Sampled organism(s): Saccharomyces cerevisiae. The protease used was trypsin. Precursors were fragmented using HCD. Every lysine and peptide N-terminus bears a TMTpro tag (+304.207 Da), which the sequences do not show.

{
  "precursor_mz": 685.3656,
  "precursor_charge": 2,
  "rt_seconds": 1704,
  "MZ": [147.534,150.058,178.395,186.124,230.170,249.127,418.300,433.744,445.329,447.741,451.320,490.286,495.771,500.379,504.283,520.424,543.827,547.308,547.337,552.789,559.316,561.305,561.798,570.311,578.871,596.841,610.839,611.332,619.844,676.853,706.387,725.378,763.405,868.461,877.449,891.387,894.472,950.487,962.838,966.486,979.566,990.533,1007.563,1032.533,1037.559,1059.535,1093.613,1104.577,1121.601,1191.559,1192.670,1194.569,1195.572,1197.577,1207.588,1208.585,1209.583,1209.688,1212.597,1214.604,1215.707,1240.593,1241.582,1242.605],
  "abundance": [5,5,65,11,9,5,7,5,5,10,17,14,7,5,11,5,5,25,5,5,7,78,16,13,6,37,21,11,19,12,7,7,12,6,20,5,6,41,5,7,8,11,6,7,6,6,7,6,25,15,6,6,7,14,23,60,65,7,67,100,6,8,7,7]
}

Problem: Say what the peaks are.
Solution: 150.058 (y1), 249.127 (y2), 950.487 (y8), 894.472 (b5), 447.741 (b5 2+), 1007.563 (b6), 504.283 (b6 2+), 1121.601 (b7), 561.305 (b7 2+), 610.839 (b8 2+), 559.316 (b2-NH3), 706.387 (b3-NH3), 763.405 (b4-NH3), 877.449 (b5-NH3), 990.533 (b6-NH3), 495.771 (b6-NH3 2+), 1104.577 (b7-NH3), 552.789 (b7-NH3 2+), 979.566 (a6), 1093.613 (a7), 676.853 (p-NH3 2+)

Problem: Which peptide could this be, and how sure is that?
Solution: {"DRFGNLNVM": "high"}

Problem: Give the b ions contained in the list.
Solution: b5, b6, b7 and b8.